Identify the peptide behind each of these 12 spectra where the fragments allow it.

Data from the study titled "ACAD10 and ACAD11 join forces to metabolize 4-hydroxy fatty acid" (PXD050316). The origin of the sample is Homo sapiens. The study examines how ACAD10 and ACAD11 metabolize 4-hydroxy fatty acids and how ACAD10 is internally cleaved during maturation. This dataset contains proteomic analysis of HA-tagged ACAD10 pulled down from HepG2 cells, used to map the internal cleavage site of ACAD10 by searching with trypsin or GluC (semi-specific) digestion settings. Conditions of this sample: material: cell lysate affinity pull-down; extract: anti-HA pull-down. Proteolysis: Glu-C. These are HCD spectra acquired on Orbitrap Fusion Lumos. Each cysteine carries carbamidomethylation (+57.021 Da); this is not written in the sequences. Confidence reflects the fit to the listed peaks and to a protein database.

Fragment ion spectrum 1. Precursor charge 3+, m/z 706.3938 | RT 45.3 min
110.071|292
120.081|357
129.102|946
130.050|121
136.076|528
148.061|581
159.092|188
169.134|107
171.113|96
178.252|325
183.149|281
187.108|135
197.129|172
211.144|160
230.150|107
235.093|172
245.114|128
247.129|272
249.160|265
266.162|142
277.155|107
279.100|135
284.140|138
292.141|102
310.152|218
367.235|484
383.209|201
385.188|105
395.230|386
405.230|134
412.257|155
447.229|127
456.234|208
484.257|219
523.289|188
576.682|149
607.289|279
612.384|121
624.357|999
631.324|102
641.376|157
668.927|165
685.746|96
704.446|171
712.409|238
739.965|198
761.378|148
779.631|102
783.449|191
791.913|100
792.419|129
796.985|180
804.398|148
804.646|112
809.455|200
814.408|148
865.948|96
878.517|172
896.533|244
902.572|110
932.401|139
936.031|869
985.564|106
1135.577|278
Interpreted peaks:
- 130.050: y1-18
- 136.076: imm. Y
- 148.061: y1
- 247.129: y2
- 612.384: b12^2+
- 641.376: b6
- 668.927: b13^2+
- 704.446: b14^2+
- 712.409: b7
- 739.965: b15^2+
- 783.449: b8
- 796.985: b17^2+
- 878.517: b18^2+
- 896.533: b9
- 936.031: b19^2+
- 985.564: b20^2+
Sequences that fit:
1) RNGLSLAALKKALAAGGYDVE (99%)
Elemental formula: C93H157N27O29 | Cleavages seen: 12 of 20 | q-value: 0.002

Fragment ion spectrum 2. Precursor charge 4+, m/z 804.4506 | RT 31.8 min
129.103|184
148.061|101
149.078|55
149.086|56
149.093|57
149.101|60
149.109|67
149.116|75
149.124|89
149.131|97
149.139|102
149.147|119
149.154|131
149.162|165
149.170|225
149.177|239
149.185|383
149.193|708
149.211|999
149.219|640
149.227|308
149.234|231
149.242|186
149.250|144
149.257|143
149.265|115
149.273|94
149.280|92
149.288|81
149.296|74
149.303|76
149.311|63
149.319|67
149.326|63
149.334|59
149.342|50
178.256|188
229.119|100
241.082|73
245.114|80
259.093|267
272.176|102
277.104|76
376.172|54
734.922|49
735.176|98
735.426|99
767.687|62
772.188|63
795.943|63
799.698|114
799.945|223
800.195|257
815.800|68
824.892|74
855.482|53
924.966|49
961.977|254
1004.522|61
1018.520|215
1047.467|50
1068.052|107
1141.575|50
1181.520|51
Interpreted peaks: none made
Sequences that fit: not identified

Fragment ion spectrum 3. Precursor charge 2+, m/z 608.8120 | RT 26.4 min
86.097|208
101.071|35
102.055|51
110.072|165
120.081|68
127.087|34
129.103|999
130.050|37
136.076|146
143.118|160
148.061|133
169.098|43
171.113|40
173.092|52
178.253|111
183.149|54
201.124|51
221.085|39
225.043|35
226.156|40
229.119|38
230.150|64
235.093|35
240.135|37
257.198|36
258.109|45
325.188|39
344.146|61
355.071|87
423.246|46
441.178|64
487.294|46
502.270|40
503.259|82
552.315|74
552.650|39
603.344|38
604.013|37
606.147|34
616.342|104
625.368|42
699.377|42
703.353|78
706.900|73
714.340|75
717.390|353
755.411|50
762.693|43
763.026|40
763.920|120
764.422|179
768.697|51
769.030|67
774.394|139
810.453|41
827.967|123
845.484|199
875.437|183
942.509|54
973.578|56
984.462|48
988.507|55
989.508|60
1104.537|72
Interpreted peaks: none made
Sequences that fit: unidentified

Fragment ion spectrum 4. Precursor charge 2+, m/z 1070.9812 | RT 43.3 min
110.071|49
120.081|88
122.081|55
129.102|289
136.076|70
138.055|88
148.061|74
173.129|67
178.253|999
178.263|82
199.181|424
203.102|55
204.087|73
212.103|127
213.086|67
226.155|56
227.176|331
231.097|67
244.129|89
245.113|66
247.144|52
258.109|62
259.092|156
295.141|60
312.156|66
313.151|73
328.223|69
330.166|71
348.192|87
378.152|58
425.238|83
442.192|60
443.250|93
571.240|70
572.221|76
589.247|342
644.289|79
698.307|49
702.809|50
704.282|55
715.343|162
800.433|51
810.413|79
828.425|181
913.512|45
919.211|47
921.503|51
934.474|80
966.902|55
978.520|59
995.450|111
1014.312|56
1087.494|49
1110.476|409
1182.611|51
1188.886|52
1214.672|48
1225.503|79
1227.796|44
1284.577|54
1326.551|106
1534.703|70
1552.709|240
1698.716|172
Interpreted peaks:
- 120.081: imm. F
- 148.061: y1
- 199.181: a2
- 227.176: b2
- 259.092: y2-18
- 295.141: internal PNT-18
- 312.156: internal LTD-18
- 313.151: internal PNT
- 328.223: b3
- 330.166: internal LTD
- 378.152: y3
- 425.238: b4-18
- 442.192: internal PNTE
- 443.250: b4
- 571.240: y5-18
- 572.221: y5-17
- 589.247: y5
- 644.289: internal PSDDTK
- 1284.577: y11
- 1534.703: b14-18
- 1552.709: b14
- 1698.716: y15
Sequences that fit:
1) ILTDPSDDTKGFFDPNTEE (90%)
Elemental formula: C93H137N21O37 | Cleavages seen: 7 of 18 | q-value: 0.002

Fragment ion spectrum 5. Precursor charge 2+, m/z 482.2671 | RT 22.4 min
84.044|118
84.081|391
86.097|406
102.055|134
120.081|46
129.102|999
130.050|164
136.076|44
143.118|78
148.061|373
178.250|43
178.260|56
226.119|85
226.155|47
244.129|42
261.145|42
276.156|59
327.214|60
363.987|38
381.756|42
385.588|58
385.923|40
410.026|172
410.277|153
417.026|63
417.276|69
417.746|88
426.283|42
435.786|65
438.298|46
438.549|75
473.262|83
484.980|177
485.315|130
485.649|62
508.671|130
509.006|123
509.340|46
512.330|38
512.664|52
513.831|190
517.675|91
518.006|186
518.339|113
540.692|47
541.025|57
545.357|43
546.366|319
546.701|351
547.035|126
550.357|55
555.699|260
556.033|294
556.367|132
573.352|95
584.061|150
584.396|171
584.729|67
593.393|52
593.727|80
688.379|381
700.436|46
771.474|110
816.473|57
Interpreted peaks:
- 84.044: imm. E-18
- 84.081: imm. K-17
- 86.097: imm. L/I
- 102.055: imm. E
- 120.081: imm. F
- 130.050: y1-18
- 143.118: a2
- 148.061: y1
- 276.156: y2
- 327.214: b3
- 426.283: b4
- 473.262: p-18^2+
- 545.357: a5
- 573.352: b5
- 688.379: b6
- 816.473: b7
Sequences that fit:
1) GLRVFDKE (85%)
Elemental formula: C43H70N12O13 | Cleavages seen: 5 of 7 | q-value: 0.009

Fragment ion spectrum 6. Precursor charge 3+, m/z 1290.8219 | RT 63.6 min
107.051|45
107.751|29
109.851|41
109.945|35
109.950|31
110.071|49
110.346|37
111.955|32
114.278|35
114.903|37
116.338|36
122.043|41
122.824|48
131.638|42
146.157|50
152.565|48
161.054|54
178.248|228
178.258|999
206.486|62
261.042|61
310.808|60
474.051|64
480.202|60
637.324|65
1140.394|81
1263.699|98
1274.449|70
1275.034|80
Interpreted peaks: none made
Sequences that fit: no peptide assigned

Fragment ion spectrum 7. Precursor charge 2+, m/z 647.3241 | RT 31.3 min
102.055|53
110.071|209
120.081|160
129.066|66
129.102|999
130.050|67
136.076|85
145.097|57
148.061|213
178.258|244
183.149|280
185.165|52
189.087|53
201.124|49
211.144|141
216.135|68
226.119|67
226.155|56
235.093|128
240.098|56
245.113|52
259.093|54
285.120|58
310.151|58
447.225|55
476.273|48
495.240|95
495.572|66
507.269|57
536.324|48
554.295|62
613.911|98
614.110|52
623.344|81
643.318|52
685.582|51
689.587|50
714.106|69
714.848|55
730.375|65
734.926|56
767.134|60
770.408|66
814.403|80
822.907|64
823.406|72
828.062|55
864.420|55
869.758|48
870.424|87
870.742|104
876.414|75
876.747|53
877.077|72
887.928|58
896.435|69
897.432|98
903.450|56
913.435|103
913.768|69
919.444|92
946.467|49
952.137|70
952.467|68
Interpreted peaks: none made
Sequences that fit: no confident match

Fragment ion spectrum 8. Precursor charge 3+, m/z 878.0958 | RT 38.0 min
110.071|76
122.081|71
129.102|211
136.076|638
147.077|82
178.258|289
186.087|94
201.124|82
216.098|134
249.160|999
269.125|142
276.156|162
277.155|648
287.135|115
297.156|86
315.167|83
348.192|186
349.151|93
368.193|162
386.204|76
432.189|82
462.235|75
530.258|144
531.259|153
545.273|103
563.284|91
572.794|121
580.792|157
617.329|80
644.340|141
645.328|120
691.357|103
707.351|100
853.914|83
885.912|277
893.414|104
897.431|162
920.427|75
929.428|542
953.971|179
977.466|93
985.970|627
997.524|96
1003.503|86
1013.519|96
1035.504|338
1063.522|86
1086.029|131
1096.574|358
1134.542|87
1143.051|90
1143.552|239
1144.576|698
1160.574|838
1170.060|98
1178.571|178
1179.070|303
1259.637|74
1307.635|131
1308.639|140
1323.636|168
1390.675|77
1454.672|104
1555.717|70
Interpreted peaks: none made
Sequences that fit: unassigned

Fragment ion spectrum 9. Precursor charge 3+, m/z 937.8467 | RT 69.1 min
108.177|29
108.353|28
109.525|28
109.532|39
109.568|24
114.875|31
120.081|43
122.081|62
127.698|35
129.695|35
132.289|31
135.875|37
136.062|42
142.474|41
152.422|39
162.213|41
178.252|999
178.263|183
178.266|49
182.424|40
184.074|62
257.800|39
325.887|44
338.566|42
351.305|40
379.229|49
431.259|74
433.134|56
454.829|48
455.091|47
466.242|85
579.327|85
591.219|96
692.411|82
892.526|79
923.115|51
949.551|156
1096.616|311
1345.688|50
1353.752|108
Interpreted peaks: none made
Sequences that fit: unidentified

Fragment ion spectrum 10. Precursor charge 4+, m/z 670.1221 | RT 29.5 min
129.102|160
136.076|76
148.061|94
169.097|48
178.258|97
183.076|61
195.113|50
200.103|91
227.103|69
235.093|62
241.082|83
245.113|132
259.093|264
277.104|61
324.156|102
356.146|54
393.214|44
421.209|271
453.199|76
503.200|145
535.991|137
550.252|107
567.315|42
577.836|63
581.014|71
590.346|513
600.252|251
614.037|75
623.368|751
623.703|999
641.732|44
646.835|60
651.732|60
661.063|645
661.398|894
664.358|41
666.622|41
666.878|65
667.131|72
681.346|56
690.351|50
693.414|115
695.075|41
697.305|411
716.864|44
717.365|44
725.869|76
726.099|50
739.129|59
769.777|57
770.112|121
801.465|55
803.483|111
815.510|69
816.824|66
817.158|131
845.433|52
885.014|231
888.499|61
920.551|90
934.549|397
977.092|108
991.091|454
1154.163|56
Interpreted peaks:
- 136.076: imm. Y
- 148.061: y1
- 169.097: internal AP
- 195.113: internal PP
- 227.103: internal PE
- 259.093: y2-18
- 277.104: y2
- 324.156: internal PPE
- 356.146: internal PEE
- 421.209: internal PPPE
- 453.199: internal PPEE
- 503.200: y4
- 535.991: b15^3+
- 550.252: internal PPPEE
- 590.346: b16^3+
- 600.252: y5
- 623.368: b17^3+
- 623.703: b17^3+ iso1
- 661.063: b18^3+
- 661.398: b18^3+ iso1
- 693.414: b19^3+
- 697.305: y6
- 803.483: b15^2+
- 885.014: b16^2+
- 934.549: b17^2+
- 991.091: b18^2+
Sequences that fit:
1) RTISKPKGSVRAPQVYVLPPPEEE (90%)
Elemental formula: C120H197N33O36 | Cleavages seen: 8 of 23 | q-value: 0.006

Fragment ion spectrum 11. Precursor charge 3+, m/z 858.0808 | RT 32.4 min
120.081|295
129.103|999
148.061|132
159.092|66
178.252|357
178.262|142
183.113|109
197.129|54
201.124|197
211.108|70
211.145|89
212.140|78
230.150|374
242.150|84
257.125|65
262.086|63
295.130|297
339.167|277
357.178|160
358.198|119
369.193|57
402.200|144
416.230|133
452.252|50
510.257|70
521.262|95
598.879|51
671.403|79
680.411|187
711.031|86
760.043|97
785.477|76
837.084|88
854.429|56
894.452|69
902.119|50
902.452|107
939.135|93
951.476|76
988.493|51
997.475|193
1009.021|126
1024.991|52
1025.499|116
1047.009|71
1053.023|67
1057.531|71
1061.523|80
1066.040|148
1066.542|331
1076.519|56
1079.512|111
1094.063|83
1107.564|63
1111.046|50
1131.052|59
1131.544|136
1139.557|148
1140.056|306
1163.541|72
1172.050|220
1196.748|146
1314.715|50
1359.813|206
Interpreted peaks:
- 120.081: imm. F
- 148.061: y1
- 159.092: imm. W
- 212.140: b2-18
- 230.150: b2
- 295.130: y2
- 416.230: b3
- 1009.021: b17^2+
- 1057.531: b18-17^2+
- 1066.040: b18^2+
- 1066.542: b18^2+ iso1
- 1131.052: b19-17^2+
- 1139.557: b19^2+
- 1140.056: y19-64^2+
- 1163.541: y19-17^2+
- 1172.050: y19^2+
Sequences that fit:
1) TKWSLLQQQKTARSNMDNM(+15.99)FE (90%)
Elemental formula: C109H174N32O36S2 | Cleavages seen: 6 of 20 | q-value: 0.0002

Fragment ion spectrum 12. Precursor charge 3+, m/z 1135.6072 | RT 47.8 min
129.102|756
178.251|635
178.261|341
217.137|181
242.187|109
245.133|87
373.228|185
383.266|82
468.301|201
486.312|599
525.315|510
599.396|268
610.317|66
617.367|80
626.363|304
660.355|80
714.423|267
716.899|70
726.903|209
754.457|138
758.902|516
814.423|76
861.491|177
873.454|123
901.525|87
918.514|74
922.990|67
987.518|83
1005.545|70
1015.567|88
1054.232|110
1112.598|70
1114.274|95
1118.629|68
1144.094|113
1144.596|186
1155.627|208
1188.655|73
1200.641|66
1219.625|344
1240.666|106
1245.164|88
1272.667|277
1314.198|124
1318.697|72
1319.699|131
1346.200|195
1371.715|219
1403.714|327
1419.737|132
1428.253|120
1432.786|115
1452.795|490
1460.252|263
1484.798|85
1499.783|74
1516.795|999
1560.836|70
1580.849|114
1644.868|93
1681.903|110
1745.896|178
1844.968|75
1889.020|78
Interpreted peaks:
- 217.137: a2
- 242.187: internal LK
- 245.133: b2
- 373.228: b3
- 468.301: b4-18
- 486.312: b4
- 525.315: y5
- 599.396: b5
- 610.317: y11^2+
- 626.363: y6
- 660.355: b12^2+
- 714.423: b6
- 716.899: b13^2+
- 726.903: y14-64^2+
- 754.457: y7
- 758.902: y14^2+
- 814.423: y15-17^2+
- 861.491: b7
- 873.454: y16^2+
- 901.525: y8
- 918.514: b8
- 922.990: y17^2+
- 1005.545: b9
- 1015.567: y9
- 1054.232: y29^3+
- 1114.274: p-64^3+
- 1118.629: b10
- 1144.094: y21^2+
- 1144.596: y10-18
- 1155.627: y11-64
- 1200.641: y22^2+
- 1219.625: y11
- 1240.666: y24-64^2+
- 1272.667: y24^2+
- 1314.198: y25-64^2+
- 1318.697: y12
- 1319.699: b12
- 1346.200: y25^2+
- 1371.715: y26-64^2+
- 1403.714: y26^2+
- 1419.737: y13
- 1428.253: y27-64^2+
- 1432.786: b13
- 1452.795: y14-64
- 1460.252: y27^2+
- 1516.795: y14
- 1560.836: b14
- 1580.849: y29^2+
- 1644.868: y15
- 1681.903: y16-64
- 1745.896: y16
- 1844.968: y17
- 1889.020: b17
Sequences that fit:
1) MLKLLDFGSLSNLQVTQPTVGM(+15.99)NFKTPRGPV (99%)
Elemental formula: C152H250N40O44S2 | Cleavages seen: 23 of 30 | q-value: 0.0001